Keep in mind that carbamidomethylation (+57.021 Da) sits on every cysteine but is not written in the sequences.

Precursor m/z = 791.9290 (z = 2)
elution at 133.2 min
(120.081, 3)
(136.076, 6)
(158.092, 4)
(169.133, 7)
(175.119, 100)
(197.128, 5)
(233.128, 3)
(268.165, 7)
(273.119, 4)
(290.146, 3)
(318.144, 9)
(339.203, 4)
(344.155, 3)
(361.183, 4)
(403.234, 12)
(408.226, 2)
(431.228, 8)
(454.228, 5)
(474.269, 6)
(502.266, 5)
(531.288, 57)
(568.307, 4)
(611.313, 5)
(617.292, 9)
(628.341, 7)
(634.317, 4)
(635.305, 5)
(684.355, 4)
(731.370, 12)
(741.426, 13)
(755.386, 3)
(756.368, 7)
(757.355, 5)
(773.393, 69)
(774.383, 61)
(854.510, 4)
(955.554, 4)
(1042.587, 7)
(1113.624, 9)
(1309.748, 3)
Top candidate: WSPVASTLPELVQR
Confidence: probable, 90%
Elemental formula: C72H115N19O21 | Calculated mass: 1581.8515 Da | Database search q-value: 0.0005 | Residues the ladder does not order: W1-S2, P3-V4, P9-Q13
Ion assignments:
mz,ion
175.12,y1+ +R
741.43,y6+
854.51,y7+ +L
955.55,y8+ +T
1042.59,y9+ +S
1113.62,y10+ +A
1309.75,y12+ +PV
158.09,y1-NH3+
268.17,PVA internal

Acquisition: Source species: Mus musculus. Whole brain lysate pretreated with GDP or GTPγS; anti-Gαo or control IgG crosslinked-bead IP; short SDS-PAGE gel plug, in-gel trypsin digestion; nanoACQUITY UPLC C18, Q Exactive Plus DDA HCD. Sample details: material: whole brain lysate immunoprecipitate; treatment: anti-Gαo IP, GTPγS; dose: 100 µM nucleotide; extract: gel plug in-gel tryptic digest. Digest: trypsin. Fragmentation: HCD; instrument: Q Exactive Plus.